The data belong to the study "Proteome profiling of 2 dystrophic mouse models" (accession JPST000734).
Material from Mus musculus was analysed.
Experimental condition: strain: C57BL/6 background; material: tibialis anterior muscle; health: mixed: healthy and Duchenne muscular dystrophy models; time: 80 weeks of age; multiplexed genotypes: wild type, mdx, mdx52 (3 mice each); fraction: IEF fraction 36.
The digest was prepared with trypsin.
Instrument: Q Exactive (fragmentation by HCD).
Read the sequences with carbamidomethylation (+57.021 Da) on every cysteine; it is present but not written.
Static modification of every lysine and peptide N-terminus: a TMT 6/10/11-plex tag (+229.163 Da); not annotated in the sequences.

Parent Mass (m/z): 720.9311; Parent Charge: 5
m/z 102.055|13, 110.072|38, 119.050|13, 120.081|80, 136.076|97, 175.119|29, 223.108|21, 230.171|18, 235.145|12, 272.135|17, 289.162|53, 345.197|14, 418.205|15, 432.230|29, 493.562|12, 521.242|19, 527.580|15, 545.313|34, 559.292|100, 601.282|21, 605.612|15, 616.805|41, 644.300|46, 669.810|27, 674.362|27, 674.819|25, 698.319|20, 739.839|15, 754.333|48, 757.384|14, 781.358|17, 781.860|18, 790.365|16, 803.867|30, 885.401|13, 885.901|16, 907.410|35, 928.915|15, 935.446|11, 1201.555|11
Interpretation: DSIESSSHEHGTTFSYVCDDGFRIPEENR
Posterior probability: 99%
Elemental formula: C149[13C]4H227N42[15N]O56S; Precursor error: +3.6 ppm; Share of listed intensity explained: 85%; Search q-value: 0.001; Protein match: Complement factor H (Cfh, P06909); Taxon: Mus musculus; Precursor neutral mass: 3599.619 Da
Ions assigned: 175.119 y1, 289.162 y2, 418.205 y3, 644.300 y5, 757.384 y6, 559.292 y9^2, 616.805 y10^2, 754.333 y12^2, 803.867 y13^2, 885.401 y14^2, 928.915 y15^2, 345.197 b1, 432.230 b2, 545.313 b3, 674.362 b4, 935.446 b7, 1201.555 b9, 601.282 b9^2, 669.810 b10^2, 698.319 b11^2, 272.135 y2-NH3, 739.839 b12-H2O^2, 790.365 b13-H2O^2, 907.410 b15-H2O^2, 102.055 Imm-E, 110.072 Imm-H, 120.081 Imm-F, 136.076 Imm-Y, 230.171 cleaved tag, 885.901 y14^2 isotope